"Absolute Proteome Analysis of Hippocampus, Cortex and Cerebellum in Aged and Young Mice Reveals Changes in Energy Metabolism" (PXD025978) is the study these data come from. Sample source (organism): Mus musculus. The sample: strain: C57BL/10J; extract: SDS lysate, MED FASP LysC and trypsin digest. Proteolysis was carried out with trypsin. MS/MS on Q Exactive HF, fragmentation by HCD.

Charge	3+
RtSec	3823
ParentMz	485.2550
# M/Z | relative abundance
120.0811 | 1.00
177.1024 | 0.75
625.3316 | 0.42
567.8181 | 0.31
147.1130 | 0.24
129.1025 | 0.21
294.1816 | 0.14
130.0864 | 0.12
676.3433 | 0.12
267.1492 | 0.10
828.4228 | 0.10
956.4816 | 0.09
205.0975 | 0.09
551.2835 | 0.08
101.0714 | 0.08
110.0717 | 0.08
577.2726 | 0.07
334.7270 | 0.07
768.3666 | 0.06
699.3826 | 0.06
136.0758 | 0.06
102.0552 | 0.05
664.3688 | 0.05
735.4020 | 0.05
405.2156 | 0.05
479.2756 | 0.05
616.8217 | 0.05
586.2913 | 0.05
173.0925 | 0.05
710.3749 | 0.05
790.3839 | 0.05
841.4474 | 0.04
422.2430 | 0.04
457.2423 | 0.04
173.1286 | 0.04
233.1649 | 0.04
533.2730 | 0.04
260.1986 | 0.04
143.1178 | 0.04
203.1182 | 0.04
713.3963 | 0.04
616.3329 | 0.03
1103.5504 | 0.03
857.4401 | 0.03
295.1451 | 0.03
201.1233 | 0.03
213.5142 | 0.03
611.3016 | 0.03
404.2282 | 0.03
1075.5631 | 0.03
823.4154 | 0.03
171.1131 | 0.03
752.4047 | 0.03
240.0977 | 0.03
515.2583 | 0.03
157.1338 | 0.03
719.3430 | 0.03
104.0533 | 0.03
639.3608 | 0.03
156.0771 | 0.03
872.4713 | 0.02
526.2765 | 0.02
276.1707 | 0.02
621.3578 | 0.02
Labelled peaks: 147.1130: y1, 294.1816: y2, 422.2430: y3, 551.2835: y4, 664.3688: y5, 735.4020: y6, 567.8181: y10(2+), 625.3316: y11(2+), 205.0975: b2, 577.2726: b5, 719.3430: b7, 790.3839: b8, 129.1025: y1-H2O, 130.0864: y1-NH3, 276.1707: y2-H2O, 404.2282: y3-H2O, 405.2156: y3-NH3, 533.2730: y4-H2O, 616.8217: y11-NH3(2+), 177.1024: a2, 101.0714: imm. Q, 102.0552: imm. E, 120.0811: imm. F
Match: GFDTRAAALEQFK, almost certain
Modified residues: none | Formula: C65H100N18O20 | Theoretical neutral mass: 1452.7361 Da | Error: +4.8 ppm | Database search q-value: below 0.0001 | From protein: NAD(P) transhydrogenase, mitochondrial (Nnt, Q61941) | Residues: 255-267 | Taxon: Mus musculus | Observed mass: 1452.743 Da | Order not shown by the fragments: G1-F2, T4-R5